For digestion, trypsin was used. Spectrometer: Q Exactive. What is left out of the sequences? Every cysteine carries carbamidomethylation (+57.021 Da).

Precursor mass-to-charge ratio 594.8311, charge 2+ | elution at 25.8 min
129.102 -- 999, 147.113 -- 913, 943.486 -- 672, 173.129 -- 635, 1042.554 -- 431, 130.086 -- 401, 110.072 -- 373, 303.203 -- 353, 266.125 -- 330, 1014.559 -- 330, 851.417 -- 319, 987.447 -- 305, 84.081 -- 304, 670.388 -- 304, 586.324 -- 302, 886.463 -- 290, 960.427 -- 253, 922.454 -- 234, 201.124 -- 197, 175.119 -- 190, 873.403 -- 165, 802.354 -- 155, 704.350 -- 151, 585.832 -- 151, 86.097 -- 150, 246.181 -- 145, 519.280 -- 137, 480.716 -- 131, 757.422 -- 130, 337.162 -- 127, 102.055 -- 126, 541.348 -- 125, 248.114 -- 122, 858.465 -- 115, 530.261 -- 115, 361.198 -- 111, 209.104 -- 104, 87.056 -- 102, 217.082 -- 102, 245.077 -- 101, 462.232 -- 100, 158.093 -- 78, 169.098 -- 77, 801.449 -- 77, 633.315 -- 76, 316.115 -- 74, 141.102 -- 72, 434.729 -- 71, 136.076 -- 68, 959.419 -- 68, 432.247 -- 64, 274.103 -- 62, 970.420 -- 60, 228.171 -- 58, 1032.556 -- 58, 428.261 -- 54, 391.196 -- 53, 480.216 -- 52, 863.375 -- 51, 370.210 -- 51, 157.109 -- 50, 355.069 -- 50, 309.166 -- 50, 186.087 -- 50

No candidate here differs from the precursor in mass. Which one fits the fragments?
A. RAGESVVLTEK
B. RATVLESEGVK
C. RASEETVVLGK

Result: B, RATVLESEGVK. The b and y ion matches total 3 for A, 13 for B and 3 for C.

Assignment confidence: near certain
Annotation:
84.081: imm K-NH3
86.097: imm L/I
102.055: imm E
129.102: y1-H2O
130.086: y1-NH3
147.113: y1
173.129: int TV-CO
201.124: int TV
217.082: int ES
228.171: y2-H2O
246.181: y2
274.103: int SEG
303.203: y3
370.210: b7-H2O++
428.261: b4
432.247: y4
434.729: b8-H2O++
519.280: y5
541.348: b5
585.832: p-H2O++
586.324: p-NH3++
670.388: b6
757.422: b7
858.465: a8
886.463: b8
943.486: b9
1014.559: a10
1032.556: y10
1042.554: b10